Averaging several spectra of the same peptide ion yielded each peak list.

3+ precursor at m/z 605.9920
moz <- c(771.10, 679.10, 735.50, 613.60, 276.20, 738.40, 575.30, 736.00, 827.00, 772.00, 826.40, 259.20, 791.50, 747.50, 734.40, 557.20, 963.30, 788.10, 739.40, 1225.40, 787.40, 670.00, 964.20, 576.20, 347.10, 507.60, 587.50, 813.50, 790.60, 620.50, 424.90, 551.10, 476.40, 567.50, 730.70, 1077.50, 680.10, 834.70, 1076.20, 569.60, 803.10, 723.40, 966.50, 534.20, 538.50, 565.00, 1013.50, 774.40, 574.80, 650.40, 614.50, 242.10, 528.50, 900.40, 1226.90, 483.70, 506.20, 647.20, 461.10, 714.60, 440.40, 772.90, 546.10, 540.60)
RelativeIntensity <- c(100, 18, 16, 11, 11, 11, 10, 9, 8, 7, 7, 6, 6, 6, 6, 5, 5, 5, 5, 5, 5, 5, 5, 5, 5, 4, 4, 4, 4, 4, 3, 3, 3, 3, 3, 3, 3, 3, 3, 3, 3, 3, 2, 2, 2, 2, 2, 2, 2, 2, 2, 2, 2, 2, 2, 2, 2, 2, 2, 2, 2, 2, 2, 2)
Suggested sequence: FQALMPDILHWFGIK
Estimated confidence: 99%
Molecular formula: C89H130N20O19S
Monoisotopic mass: 1814.9542 Da
Backbone bonds with an ion: 9 of 14
Source protein: Uracil-regulated protein 1 (urg1, Q9US41)
Species: Schizosaccharomyces pombe
Ions assigned: [(242.10, "y2-H2O"), (276.20, "b2"), (347.10, "b3"), (565.00, "y9^2"), (613.60, "y10^2"), (650.40, "y5"), (679.10, "y11^2"), (735.50, "y12^2"), (771.10, "y13^2"), (787.40, "y6"), (900.40, "y7"), (1013.50, "y8")]

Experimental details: Organism: Schizosaccharomyces pombe. Peptide fragmentation: CID. Expect fragment mass errors of up to 0.5 m/z.